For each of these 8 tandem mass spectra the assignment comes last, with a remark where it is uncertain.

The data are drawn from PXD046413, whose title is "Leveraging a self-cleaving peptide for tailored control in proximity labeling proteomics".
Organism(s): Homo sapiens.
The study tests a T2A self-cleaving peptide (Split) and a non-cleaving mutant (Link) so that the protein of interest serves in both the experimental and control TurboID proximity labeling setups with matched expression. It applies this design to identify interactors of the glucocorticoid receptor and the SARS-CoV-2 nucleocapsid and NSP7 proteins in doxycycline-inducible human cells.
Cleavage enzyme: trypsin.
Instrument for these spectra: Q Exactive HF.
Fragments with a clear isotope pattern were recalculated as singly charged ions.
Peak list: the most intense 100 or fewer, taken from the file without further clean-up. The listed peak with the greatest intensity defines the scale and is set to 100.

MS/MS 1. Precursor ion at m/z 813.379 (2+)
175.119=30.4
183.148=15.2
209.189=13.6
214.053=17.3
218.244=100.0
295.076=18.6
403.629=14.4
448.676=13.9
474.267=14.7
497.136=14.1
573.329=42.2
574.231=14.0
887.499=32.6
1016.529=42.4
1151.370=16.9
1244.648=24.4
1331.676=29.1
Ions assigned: 175.119 = y1; 474.267 = y4; 573.329 = y5; 887.499 = y8; 1016.529 = y9; 1244.648 = y11; 1331.676 = y12; 295.076 = b2; 497.136 = b4
Candidate: M(ox)M(ox)SDLESNIVAVER (0.99)
Calculated mass: 1624.7437 Da | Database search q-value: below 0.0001 | Protein: ATP-binding cassette sub-family C member 3 (ABCC3, O15438) | Location: 1246-1259 | Residues whose order the peaks leave open: S7-I9, A11-E13

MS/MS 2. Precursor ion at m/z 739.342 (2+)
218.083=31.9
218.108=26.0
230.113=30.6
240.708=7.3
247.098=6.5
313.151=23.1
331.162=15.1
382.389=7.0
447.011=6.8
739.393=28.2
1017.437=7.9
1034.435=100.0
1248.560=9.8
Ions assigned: 1034.435 = y9; 1248.560 = y11; 230.113 = b2; 331.162 = b3; 313.151 = b3-H2O
Candidate: TQTLPSENSEESR (0.90)
Calculated mass: 1476.6692 Da | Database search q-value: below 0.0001 | Protein: Ribosomal oxygenase 1 (RIOX1, Q9H6W3) | Location: 55-67 | Residues whose order the peaks leave open: T1-Q2, P5-R13

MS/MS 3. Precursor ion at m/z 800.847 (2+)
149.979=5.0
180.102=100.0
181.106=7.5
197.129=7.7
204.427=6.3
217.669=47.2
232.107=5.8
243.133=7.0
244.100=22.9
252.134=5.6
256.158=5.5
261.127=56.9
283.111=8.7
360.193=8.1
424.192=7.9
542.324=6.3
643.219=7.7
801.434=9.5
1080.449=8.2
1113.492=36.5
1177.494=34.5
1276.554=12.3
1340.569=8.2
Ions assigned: 1080.449 = y9; 1177.494 = y10; 1340.569 = y11; 261.127 = b2; 424.192 = b3; 197.129 = b2-CH4SO; 360.193 = b3-CH4SO; 643.219 = internal-PDDDEA
Candidate: LM(ox)YPDDDEAM(ox)LQK (0.90)
Calculated mass: 1599.6797 Da | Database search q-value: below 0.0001 | Protein: Ankyrin repeat and LEM domain-containing protein 2 (ANKLE2, Q86XL3) | Location: 382-394 | Residues whose order the peaks leave open: L1-M2, D5-K13

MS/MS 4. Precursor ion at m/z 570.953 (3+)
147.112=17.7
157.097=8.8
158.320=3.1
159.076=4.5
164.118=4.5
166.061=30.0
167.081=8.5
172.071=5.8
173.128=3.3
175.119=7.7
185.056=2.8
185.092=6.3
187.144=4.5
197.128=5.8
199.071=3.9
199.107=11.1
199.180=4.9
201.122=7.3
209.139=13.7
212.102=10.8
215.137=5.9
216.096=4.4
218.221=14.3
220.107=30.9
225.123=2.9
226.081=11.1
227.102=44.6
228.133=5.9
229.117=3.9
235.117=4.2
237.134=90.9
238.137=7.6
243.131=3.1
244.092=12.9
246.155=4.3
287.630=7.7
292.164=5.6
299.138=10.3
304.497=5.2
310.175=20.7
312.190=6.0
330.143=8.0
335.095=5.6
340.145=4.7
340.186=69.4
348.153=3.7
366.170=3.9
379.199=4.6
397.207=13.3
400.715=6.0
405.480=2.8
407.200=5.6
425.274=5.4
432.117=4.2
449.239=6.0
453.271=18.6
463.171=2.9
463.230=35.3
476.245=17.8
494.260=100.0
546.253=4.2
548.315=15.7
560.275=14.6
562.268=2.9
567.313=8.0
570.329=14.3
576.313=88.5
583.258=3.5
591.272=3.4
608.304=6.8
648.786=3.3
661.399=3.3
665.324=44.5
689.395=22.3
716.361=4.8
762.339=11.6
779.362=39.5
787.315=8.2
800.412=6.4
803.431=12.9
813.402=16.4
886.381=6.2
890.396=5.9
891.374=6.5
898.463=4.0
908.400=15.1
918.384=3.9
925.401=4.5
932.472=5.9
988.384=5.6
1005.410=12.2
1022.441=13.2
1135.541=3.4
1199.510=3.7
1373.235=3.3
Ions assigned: 147.112 = y1; 310.175 = y2; 397.207 = y3; 199.107 = y3 2+; 494.260 = y4; 608.304 = y5; 665.324 = y6; 779.362 = y7; 908.400 = y8; 1022.441 = y9; 1135.541 = y10; 237.134 = b2; 463.230 = b4; 576.313 = b5; 689.395 = b6; 803.431 = b7; 932.472 = b8; 292.164 = y2-H2O; 379.199 = y3-H2O; 476.245 = y4-H2O; 591.272 = y5-NH3; 762.339 = y7-NH3; 890.396 = y8-H2O; 891.374 = y8-NH3; 1005.410 = y9-NH3; 209.139 = a2; 548.315 = a5; 661.399 = a6; 157.097 = internal-PS-CO; 167.081 = internal-PS-H2O; 172.071 = internal-NG; 185.092 = internal-PS; 212.102 = internal-NP; 215.137 = internal-EI-CO; 216.096 = internal-NE-CO; 225.123 = internal-EI-H2O; 226.081 = internal-NE-H2O; 227.102 = internal-PE; 228.133 = internal-IN; 235.117 = internal-HP; 243.131 = internal-EI; 244.092 = internal-NE; 330.143 = internal-PSY-H2O; 340.186 = internal-PEI; 348.153 = internal-PSY; 453.271 = internal-PEII; 567.313 = internal-PEIIN; 238.137 = b2 13C
Candidate: VHPEIINENGNPSYK (0.99)
Calculated mass: 1709.8373 Da | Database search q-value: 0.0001 | Protein: Thioredoxin domain-containing protein 12 (TXNDC12, O95881) | Location: 124-138 | Residues whose order the peaks leave open: V1-H2, P3-E4

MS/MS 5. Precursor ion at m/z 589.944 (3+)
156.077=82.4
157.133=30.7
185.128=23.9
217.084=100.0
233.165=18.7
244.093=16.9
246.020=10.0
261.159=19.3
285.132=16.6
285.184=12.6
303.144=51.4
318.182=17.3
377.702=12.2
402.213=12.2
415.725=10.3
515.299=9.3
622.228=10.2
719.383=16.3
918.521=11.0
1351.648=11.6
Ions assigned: 261.159 = y2; 318.182 = y3; 217.084 = b2
Candidate: ESDPVRGPDGRM(ox)HGNK (0.60)

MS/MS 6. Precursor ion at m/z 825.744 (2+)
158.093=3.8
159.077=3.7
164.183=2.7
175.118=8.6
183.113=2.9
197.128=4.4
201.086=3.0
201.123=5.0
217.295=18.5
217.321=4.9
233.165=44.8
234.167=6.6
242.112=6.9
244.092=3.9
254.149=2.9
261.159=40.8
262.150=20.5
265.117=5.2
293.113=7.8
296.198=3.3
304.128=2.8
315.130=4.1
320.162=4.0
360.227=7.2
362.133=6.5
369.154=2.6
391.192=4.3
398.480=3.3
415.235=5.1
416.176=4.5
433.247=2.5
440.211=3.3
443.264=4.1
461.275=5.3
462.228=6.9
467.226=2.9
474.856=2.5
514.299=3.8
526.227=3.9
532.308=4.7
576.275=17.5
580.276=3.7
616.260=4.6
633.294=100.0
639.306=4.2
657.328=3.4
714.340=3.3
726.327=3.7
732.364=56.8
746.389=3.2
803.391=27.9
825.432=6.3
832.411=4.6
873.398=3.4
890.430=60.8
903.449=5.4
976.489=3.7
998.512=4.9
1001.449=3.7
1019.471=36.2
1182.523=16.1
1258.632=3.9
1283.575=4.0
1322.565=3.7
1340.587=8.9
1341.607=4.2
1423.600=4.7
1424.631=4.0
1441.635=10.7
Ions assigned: -
Candidate: no confident match

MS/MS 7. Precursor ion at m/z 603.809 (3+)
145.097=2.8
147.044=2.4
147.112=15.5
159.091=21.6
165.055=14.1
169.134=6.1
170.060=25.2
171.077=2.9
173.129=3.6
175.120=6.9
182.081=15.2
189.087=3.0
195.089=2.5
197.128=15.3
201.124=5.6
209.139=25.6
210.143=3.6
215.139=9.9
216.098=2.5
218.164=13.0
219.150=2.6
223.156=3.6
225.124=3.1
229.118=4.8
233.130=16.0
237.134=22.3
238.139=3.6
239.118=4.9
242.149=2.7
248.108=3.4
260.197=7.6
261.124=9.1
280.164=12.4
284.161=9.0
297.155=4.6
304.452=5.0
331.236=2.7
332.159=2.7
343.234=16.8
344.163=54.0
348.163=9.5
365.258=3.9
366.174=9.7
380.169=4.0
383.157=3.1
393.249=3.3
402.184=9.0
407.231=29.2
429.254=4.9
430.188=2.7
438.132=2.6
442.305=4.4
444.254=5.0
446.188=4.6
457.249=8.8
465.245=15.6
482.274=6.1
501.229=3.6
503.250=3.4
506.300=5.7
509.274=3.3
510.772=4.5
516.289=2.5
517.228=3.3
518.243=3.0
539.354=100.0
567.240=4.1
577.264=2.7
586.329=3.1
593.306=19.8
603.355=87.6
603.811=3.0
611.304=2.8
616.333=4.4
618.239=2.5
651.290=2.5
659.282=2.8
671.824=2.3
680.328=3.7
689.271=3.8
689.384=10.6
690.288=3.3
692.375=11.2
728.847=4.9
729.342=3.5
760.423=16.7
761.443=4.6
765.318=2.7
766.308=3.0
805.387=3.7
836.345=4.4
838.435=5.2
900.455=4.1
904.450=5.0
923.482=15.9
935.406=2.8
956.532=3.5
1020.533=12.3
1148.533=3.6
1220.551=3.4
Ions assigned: -
Candidate: unknown

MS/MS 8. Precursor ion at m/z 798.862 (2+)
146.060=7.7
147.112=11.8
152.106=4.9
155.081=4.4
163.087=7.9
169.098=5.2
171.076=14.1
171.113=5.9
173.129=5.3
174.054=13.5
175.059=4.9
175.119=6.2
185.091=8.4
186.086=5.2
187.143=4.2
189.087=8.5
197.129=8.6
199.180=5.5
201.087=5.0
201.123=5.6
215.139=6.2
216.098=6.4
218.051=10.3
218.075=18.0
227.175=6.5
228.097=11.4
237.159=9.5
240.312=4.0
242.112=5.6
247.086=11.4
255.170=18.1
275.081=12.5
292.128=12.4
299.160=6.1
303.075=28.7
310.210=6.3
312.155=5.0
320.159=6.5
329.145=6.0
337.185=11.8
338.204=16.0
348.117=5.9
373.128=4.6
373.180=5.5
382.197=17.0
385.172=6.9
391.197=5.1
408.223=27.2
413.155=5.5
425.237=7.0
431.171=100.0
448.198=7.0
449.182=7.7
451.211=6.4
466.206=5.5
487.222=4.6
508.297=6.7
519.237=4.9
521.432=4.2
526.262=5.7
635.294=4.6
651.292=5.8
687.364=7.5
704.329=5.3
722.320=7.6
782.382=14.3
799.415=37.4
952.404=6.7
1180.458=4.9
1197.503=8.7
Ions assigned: -
Candidate: unassigned